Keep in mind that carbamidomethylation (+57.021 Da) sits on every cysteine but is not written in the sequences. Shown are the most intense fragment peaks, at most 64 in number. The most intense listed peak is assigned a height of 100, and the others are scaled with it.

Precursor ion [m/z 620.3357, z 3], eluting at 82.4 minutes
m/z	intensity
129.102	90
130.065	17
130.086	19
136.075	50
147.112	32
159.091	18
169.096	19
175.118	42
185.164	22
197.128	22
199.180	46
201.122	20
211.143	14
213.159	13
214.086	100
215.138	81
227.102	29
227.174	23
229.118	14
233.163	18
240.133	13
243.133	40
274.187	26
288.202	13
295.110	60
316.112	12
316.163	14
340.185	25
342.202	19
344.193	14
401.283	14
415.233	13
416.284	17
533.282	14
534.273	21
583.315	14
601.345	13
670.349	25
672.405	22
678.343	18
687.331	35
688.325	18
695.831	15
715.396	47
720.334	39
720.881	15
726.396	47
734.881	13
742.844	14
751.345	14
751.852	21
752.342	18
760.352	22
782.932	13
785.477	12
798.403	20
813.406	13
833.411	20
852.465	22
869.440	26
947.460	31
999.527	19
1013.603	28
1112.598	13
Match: FM[+15.9949]IPEILFHPSDVGIK, very likely, 90%
Elemental formula: C88H135N19O23S
Mass error: +8.3 ppm
Matched intensity: 24%
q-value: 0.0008
Protein: Actin-related protein 6 (A0A7M7G8B5)
Residues: 273-288
Protein's organism: Nasonia vitripennis
Precursor neutral mass: 1857.985 Da
Stretches of unproven order: F1-M2, P4-I6, P10-D12, V13-I15
Annotation:
y1-H2O 129.10
y1-NH3 130.09
y1 147.11
b2 295.11
b3-CH4SO 344.19
y4 416.28
y7 715.40
y13^2 726.40
y14^2 782.93
y8 852.47
y9 999.53
y10 1112.60

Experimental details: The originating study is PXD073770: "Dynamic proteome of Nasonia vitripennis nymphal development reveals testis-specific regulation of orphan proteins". Taxon: Nasonia vitripennis. Enzymatic digestion was performed using trypsin. The instrument used was Q Exactive HF.